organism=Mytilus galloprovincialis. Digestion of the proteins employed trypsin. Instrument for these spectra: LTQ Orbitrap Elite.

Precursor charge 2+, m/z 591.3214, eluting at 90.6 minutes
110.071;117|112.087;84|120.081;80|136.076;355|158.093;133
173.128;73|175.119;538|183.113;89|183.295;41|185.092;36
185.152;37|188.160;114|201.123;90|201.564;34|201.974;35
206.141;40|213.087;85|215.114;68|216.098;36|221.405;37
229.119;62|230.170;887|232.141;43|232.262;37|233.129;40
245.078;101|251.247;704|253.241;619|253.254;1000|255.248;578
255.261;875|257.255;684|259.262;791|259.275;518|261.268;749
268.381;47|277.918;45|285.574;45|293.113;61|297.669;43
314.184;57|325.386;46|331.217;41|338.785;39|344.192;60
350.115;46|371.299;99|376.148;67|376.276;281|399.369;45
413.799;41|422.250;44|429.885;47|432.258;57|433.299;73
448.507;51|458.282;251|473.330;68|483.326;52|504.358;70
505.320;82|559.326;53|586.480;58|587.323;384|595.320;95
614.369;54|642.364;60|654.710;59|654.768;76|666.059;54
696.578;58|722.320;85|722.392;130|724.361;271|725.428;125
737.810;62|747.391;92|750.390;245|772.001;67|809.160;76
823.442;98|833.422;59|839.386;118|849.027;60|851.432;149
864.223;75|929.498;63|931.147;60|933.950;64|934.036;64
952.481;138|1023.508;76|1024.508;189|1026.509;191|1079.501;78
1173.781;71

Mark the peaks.
175.12  y1+
232.14  y2+
432.26  y4+
595.32  y5+
724.36  y6+
839.39  y7+
458.28  b2+
587.32  b3+
750.39  b4+
851.43  b5+
158.09  y1-NH3+
215.11  y2-NH3+
314.18  y3-NH3+
833.42  b5-H2O+
559.33  a3+
722.39  a4+
823.44  a5+
112.09  immonium R-NH3
136.08  immonium Y
230.17  tag ion

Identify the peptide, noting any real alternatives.
#1 [+229.1629]-IDEYTVGR 99%

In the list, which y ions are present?
y1, y2, y4, y5, y6 and y7.